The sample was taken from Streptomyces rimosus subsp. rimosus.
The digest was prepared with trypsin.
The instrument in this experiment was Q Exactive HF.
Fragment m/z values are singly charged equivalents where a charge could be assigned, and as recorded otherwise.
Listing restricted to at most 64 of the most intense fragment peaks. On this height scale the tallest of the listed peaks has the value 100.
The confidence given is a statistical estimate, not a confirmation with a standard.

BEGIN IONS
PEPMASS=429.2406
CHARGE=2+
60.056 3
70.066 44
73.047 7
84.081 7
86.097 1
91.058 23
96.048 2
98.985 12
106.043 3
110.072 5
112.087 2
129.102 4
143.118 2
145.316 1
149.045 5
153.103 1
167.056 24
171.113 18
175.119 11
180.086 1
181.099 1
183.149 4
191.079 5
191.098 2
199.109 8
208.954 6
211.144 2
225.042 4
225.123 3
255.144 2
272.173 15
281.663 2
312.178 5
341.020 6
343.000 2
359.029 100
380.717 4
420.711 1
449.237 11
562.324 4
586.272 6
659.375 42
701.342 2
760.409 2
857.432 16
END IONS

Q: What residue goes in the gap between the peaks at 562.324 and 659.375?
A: The gap equals 97.051 and corresponds to proline (P), which has a residue mass of 97.053.

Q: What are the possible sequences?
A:
* PTPLHHR - 99%

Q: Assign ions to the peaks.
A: 70.066 (imm. P) | 659.375 (y5) | 171.113 (a2) | 449.237 (y3) | 175.119 (y1) | 199.109 (b2) | 110.072 (imm. H) | 312.178 (y2) | 380.717 (y6^2) | 562.324 (y4) | 112.087 (imm. R-NH3) | 281.663 (y4^2) | 86.097 (imm. L/I) | 181.099 (b2-H2O)

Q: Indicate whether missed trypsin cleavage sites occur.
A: No site was missed.

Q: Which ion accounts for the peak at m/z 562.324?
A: The peak at m/z 562.324 comes from y4, that is, the last 4 residues (LHHR), charge 1+.

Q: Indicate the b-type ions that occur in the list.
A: b2.